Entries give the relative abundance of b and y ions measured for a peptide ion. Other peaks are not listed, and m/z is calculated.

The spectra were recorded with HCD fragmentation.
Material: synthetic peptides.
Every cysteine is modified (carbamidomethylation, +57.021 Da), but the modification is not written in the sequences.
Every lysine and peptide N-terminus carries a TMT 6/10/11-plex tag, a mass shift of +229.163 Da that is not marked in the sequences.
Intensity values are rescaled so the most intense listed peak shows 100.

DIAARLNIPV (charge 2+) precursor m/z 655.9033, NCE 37
1096.67 <8> b8
983.58 <11> b7
853.53 <16> y8
782.49 <4> y7
711.45 <5> y6
600.36 <13> b4
597.36 <15> b9 2+
548.84 <35> b8 2+
529.32 <18> b3
492.30 <65> b7 2+
458.28 <10> b2
435.27 <3> b6 2+
427.27 <2> y8 2+
378.73 <19> b5 2+
345.20 <40> b1
328.22 <3> y3
215.14 <100> y2

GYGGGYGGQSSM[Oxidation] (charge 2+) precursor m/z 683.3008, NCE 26
1200.55 <36> b11
1113.52 <70> b10
1026.48 <100> b9
898.43 <37> b8
841.40 <35> b7
784.38 <59> b6
621.32 <17> b5
582.22 <6> y6
564.30 <7> b4
507.28 <3> b3
450.26 <6> b2
340.12 <29> y3
253.09 <54> y2
166.05 <59> y1

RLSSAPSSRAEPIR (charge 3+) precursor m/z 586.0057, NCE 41
1012.55 <2> y9
744.46 <7> b5
734.91 <7> b12 2+
686.38 <27> b11 2+
685.87 <14> y13 2+
673.42 <4> b4
629.33 <7> y12 2+
621.86 <3> b10 2+
586.34 <100> b9 2+
585.81 <6> y11 2+
585.34 <21> y5
514.30 <5> y4
508.29 <2> b8 2+
506.78 <5> y9 2+
464.77 <4> b7 2+
458.25 <4> y8 2+
421.26 <4> b6 2+
414.74 <4> y7 2+
385.26 <40> y3
372.73 <6> b5 2+
371.22 <2> y6 2+
337.21 <7> b4 2+
193.64 <3> b1 2+
175.12 <63> y1

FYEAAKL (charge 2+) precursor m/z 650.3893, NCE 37
923.54 <100> y6
811.42 <73> b5
760.48 <45> y5
740.38 <67> b4
669.34 <96> b3
631.43 <67> y4
584.84 <27> b6 2+
560.40 <45> y3
540.30 <46> b2
489.36 <37> y2
380.74 <7> y5 2+
377.24 <92> b1

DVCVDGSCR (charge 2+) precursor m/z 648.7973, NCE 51
952.40 <5> y8
875.41 <2> b6
853.33 <2> y7
818.39 <10> b5
703.36 <4> b4
693.30 <1> y6
604.30 <37> b3
594.23 <4> y5
479.20 <64> y4
444.27 <37> b2
422.18 <4> y3
345.20 <100> b1
335.15 <9> y2
175.12 <48> y1

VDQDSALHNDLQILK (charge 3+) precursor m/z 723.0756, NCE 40
1209.72 <2> y8
1095.56 <3> b8
1072.66 <12> y7
958.50 <70> b7
862.48 <4> y13 2+
845.42 <100> b6
843.59 <13> y5
783.39 <4> b12 2+
774.38 <50> b5
730.50 <23> y4
719.36 <7> b11 2+
687.35 <56> b4
662.82 <45> b10 2+
605.31 <11> b9 2+
602.44 <42> y3
572.32 <11> b3
548.29 <14> b8 2+
489.36 <74> y2
444.27 <36> b2
376.28 <81> y1
329.24 <14> b1

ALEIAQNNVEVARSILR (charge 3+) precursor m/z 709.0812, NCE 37
1469.82 <3> y13
1410.78 <4> b11
1398.78 <2> y12
1311.71 <3> b10
1270.72 <3> y11
1182.67 <2> b9
1156.68 <3> y10
1083.60 <9> b8
976.06 <17> b16 2+
969.56 <10> b7
943.57 <9> y8
919.52 <10> b15 2+
913.02 <18> y16 2+
862.98 <8> b14 2+
856.48 <22> y15 2+
855.51 <25> b6
814.53 <6> y7
791.95 <14> y14 2+
735.41 <11> y13 2+
727.46 <54> b5
715.46 <2> y6
699.89 <6> y12 2+
656.42 <74> b4
644.42 <3> y5
635.86 <4> y11 2+
578.84 <3> y10 2+
543.33 <100> b3
521.82 <5> y9 2+
488.32 <18> y4
472.29 <15> y8 2+
414.29 <26> b2
407.77 <19> y7 2+
401.29 <5> y3
358.23 <2> y6 2+
301.21 <37> b1
288.20 <6> y2
175.12 <76> y1

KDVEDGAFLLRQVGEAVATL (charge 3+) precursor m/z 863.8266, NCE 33
1544.88 <2> y15
1229.69 <4> b19 2+
1179.17 <44> b18 2+
1156.67 <4> y11
1143.65 <54> b17 2+
1094.11 <67> b16 2+
1058.59 <26> b15 2+
1045.59 <11> b5
1043.58 <2> y10
994.07 <4> b14 2+
965.56 <11> b13 2+
916.03 <5> b12 2+
852.00 <5> b11 2+
773.95 <5> b10 2+
717.41 <14> b9 2+
702.46 <7> b2
660.86 <19> b8 2+
660.36 <4> y7
587.43 <2> b1
587.33 <18> b7 2+
551.81 <7> b6 2+
523.30 <67> b5 2+
474.29 <4> y5
465.79 <12> b4 2+
403.26 <2> y4
401.27 <5> b3 2+
351.73 <37> b2 2+
304.19 <14> y3
294.22 <2> b1 2+
233.15 <100> y2
132.10 <12> y1